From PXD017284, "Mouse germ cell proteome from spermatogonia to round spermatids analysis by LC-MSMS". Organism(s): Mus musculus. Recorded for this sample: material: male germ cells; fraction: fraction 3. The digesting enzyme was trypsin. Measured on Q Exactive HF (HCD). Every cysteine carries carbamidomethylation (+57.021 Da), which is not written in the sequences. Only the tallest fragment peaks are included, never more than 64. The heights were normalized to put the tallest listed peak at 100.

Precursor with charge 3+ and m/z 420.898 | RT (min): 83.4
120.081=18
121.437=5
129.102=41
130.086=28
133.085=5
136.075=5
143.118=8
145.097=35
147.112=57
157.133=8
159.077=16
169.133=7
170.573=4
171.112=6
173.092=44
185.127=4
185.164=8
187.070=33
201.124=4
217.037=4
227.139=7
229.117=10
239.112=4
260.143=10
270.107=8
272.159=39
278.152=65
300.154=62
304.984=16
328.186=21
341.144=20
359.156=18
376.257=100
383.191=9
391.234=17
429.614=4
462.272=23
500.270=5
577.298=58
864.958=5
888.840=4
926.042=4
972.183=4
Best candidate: TAVLDAIDALMK (99%)
Chemical formula: C55H97N13O18S | Theoretical neutral mass: 1259.6795 Da | Explained intensity: 70% | Backbone bonds with an ion: 8 of 11 | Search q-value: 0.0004 | Source protein: Ran GTPase-activating protein 1 (Rangap1, P46061) | Protein positions: 490-501 | Species: Mus musculus | Precursor neutral mass: 1259.672 Da
Annotation:
120.081=18 <n/a>
121.437=5 <n/a>
129.102=41 <y1-H2O>
130.086=28 <y1-NH3>
133.085=5 <n/a>
136.075=5 <n/a>
143.118=8 <int. AV-CO>
145.097=35 <a2>
147.112=57 <y1>
157.133=8 <int. AI-CO>
159.077=16 <int. DA-CO>
169.133=7 <n/a>
170.573=4 <n/a>
171.112=6 <int. AV>
173.092=44 <b2>
185.127=4 <int. AI>
185.164=8 <n/a>
187.070=33 <int. DA>
201.124=4 <int. LD-CO>
217.037=4 <n/a>
227.139=7 <n/a>
229.117=10 <int. LD>
239.112=4 <n/a>
260.143=10 <y2-H2O>
270.107=8 <n/a>
272.159=39 <b3>
278.152=65 <y2>
300.154=62 <int. LDA>
304.984=16 <n/a>
328.186=21 <int. VLD>
341.144=20 <n/a>
359.156=18 <n/a>
376.257=100 <n/a>
383.191=9 <n/a>
391.234=17 <y3>
429.614=4 <n/a>
462.272=23 <y4>
500.270=5 <b5>
577.298=58 <y5>
864.958=5 <n/a>
888.840=4 <n/a>
926.042=4 <n/a>
972.183=4 <n/a>